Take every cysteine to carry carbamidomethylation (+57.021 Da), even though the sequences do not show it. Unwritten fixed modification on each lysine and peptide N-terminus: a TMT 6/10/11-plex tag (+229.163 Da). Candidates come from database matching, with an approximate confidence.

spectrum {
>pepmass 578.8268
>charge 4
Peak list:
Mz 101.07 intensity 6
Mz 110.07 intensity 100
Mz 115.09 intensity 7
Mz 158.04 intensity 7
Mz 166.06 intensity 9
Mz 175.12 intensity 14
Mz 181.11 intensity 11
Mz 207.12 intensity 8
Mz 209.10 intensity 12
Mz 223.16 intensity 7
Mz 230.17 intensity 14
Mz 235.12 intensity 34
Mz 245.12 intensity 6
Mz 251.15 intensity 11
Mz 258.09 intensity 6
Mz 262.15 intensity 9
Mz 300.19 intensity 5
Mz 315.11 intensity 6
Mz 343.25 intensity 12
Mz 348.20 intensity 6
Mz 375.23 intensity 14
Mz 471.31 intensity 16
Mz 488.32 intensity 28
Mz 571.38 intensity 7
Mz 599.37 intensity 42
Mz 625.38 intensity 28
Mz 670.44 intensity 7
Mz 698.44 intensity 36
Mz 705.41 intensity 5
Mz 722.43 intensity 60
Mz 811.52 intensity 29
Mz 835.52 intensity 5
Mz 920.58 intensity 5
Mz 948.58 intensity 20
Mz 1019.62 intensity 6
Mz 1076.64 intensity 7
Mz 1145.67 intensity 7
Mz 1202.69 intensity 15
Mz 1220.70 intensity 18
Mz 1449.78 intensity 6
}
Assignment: LQQVLHAGSGPCLPHLLSR (confidence 0.99)
PTMs: only the fixed ones; Molecular formula: C99[13C]4H171N30[15N]O27S; Mass error: -0.2 ppm; Cleavages seen: 16 of 18; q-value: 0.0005; Protein's organism: Homo sapiens; Order taken from the database: S9-G10, P11-C12
Fragment matches:
110.07 imm(H)
722.43 y6
599.37 b3
698.44 b4
235.12 int PH
811.52 b5
488.32 y4
625.38 y5
948.58 b6
1220.70 b10
471.31 b2
1202.69 b10-H2O
230.17 tag ion
175.12 y1
375.23 y3
343.25 b1
209.10 int HA
251.15 int LH
181.11 int HA-CO
262.15 y2
207.12 int PH-CO
1076.64 b8
571.38 a3
1145.67 b9-H2O
670.44 a4
223.16 int LH-CO
348.20 int LPH
101.07 imm(Q)
315.11 int GPC
1019.62 b7
258.09 int PC
245.12 y2-NH3
705.41 y6-NH3
835.52 y7
920.58 a6

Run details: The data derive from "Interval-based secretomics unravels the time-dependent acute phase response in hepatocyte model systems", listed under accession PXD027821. The biological source of the sample is Homo sapiens. Sample conditions: material: secretome (cell culture supernatant). Proteins were subjected to digestion with trypsin. Spectra were acquired on Q Exactive.